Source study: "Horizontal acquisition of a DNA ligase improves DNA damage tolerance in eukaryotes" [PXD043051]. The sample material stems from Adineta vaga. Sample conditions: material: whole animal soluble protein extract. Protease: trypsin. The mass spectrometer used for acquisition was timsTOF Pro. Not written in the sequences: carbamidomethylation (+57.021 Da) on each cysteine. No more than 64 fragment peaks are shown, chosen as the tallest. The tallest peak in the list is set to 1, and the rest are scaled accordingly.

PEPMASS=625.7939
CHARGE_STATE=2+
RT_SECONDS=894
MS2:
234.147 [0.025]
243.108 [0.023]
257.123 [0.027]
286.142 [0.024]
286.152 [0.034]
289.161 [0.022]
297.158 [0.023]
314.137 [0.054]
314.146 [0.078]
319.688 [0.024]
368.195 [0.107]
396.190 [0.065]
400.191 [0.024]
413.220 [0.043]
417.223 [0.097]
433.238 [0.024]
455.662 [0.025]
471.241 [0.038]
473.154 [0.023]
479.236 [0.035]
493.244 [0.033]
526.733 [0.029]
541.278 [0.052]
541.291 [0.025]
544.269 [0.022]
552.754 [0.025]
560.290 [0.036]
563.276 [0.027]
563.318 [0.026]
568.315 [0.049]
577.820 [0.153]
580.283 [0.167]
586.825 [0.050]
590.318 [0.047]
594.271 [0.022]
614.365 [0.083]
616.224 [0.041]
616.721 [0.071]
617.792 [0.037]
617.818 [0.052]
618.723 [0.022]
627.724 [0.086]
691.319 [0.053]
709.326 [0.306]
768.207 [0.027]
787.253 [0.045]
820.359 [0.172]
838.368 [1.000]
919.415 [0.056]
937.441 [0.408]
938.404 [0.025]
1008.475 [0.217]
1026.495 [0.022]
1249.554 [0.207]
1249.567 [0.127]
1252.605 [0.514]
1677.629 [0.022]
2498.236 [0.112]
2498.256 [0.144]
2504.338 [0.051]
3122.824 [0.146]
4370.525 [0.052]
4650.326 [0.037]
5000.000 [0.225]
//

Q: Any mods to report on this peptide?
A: No modifications to list.

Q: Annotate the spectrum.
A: 289.16 [y2+ +NR], 417.22 [y3+ +Q], 580.28 [y4+ +Y], 709.33 [y5+ +E], 838.37 [y6+ +E], 937.44 [y7+ +V], 1008.48 [y8+ +A], 243.11 [b3+ +GAN], 314.15 [b4+ +A], 413.22 [b5+ +V], 400.19 [y3-NH3+], 691.32 [y5-H2O+], 820.36 [y6-H2O+], 919.42 [y7-H2O+], 552.75 [y9-H2O++], 396.19 [b5-NH3+], 286.15 [a4+], 257.12 [int. ANA]

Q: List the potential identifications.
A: GANAVEEYQNR (0.99)

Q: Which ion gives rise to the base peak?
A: The ion at m/z 838.368 is y6+, corresponding to the last 6 residues (EEYQNR), charge 1+.

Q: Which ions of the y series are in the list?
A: y2, y3, y4, y5, y6, y7 and y8.